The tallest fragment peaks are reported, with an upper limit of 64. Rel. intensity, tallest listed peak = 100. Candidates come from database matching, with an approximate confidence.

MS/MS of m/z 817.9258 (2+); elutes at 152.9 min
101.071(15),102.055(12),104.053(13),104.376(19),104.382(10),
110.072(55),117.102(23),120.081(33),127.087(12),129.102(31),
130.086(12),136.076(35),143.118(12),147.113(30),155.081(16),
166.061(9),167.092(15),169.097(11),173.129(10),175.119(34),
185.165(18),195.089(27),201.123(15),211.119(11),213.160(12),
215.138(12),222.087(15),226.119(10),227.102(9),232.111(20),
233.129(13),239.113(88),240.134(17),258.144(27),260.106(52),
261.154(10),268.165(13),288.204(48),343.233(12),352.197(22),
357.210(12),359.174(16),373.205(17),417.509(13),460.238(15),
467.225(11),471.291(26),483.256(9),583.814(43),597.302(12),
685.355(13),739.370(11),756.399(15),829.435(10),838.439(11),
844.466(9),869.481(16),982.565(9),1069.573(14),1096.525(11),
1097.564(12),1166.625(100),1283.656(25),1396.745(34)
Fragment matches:
- y1, 175.119
- y2, 288.204
- y6, 685.355
- y7, 756.399
- y8, 869.481
- y9, 982.565
- y12, 1283.656
- y13, 1396.745
- b2, 239.113
- b3, 352.197
- b4, 467.225
- y4-NH3, 483.256
- y5-NH3, 597.302
- y7-NH3, 739.370
- a2, 211.119
- Imm-H, 110.072
ID: THLDADLLAANPDLR
Assignment confidence: 99%
Modifications: none | Formula: C70H115N21O24 | Calculated monoisotopic mass: 1633.8424 Da | Mass error: -3.3 ppm | Explained intensity: 31% | Cleavages seen: 9 of 14 | Protein match: 2-oxoglutarate reductase (serA, A0ABR4RI45) | Position in protein: 54-68 | Protein's organism: Bordetella bronchiseptica
Probable co-eluting peptide: LGSIVPPQAALATNQR (2+), giving b3 258.144, y8 844.466, y10 1069.573, y11 1166.625

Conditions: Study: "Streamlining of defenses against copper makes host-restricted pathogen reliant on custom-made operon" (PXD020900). The sample is from Bordetella bronchiseptica. Conditions of this sample: material: cells; medium: Stainer-Scholte medium. The digesting enzyme was trypsin. The mass spectrometer used for acquisition was Q Exactive.